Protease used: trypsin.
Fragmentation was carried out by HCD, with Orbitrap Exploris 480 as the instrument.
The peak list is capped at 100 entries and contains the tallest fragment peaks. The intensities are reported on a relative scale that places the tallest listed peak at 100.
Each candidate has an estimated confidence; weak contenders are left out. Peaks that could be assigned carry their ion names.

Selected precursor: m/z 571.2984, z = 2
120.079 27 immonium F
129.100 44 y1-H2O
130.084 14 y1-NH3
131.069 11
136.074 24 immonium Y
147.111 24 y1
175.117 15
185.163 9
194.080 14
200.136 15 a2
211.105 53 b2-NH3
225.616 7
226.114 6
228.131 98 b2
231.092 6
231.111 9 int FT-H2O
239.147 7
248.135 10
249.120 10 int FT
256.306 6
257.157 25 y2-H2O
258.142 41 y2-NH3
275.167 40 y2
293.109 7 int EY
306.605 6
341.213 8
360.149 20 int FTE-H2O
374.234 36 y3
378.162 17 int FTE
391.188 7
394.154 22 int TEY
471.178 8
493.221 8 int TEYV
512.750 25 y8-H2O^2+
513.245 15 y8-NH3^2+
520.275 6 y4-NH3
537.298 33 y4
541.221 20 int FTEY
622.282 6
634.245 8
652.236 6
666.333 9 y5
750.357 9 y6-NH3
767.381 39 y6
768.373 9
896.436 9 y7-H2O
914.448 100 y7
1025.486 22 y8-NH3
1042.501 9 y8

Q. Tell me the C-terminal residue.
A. K, lysine.

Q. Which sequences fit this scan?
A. VQFTEYVQK
Probability correct: 0.99